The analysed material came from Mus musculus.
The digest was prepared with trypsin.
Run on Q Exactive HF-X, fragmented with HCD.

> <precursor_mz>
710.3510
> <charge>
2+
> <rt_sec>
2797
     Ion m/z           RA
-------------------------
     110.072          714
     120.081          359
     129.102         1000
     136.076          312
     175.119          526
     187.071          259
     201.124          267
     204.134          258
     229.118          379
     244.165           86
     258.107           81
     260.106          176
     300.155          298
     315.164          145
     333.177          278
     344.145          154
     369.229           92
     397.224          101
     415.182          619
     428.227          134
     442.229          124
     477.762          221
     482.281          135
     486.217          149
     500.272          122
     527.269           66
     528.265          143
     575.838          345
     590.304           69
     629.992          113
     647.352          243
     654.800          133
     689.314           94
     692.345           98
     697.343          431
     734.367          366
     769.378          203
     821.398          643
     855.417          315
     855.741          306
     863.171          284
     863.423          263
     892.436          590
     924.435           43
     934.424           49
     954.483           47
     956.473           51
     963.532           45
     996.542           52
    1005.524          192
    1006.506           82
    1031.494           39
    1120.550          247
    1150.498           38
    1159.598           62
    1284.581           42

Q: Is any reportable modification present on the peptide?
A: No, nothing to report.

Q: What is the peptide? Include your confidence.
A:
1. ADIDLASGSSAVEGK	0.99

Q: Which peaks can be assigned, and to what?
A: y1-H2O = 129.102 | b2 = 187.071 | y2 = 204.134 | b3 = 300.155 | y3-H2O = 315.164 | y3 = 333.177 | int DID = 344.145 | b4 = 415.182 | a5 = 500.272 | b5 = 528.265 | y8 = 734.367 | y9 = 821.398 | y10 = 892.436 | y11 = 1005.524 | y12 = 1120.550

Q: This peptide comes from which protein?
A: OTU domain-containing protein 4 (Otud4, B2RRE7), residues 940 to 954.